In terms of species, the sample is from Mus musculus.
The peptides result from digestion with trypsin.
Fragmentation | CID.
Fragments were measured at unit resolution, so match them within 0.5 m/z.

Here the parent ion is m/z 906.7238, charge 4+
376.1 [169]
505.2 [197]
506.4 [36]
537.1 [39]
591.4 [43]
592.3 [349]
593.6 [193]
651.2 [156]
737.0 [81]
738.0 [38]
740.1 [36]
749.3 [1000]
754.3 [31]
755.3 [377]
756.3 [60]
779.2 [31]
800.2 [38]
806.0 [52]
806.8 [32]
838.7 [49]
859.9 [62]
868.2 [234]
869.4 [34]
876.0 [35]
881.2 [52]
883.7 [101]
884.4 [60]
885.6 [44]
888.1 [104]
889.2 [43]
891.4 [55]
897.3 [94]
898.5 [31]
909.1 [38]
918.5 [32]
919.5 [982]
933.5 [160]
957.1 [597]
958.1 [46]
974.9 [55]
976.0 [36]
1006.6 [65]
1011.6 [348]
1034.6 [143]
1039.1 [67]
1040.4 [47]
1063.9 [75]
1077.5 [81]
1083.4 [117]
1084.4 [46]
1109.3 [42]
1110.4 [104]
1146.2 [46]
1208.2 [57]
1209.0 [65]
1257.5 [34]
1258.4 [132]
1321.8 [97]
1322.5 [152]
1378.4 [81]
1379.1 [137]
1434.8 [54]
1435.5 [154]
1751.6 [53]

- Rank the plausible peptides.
  [TMT6plex]-DRAEWADIDPVPQNDGPNPVVQIIYSEK[TMT6plex], probability 99%

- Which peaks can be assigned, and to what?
  376.1 y1; 505.2 y2; 592.3 y3; 755.3 y4; 868.2 y5; 1063.9 y17++; 537.1 b7++; 593.6 b8++; 651.2 b9++; 749.3 b11++; 1110.4 b18++; 1209.0 b20++; 1258.4 b21++; 1322.5 b22++; 1379.1 b23++; 1435.5 b24++; 506.4 y2 M+1; 756.3 y4 M+1

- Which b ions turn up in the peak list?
  b7, b8, b9, b11, b18, b20, b21, b22, b23 and b24.

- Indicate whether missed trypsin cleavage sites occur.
  1: after R2.

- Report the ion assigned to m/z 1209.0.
  Peak m/z 1209.0 -> b20++: the first 20 residues (DRAEWADIDPVPQNDGPNPV), charge 2+.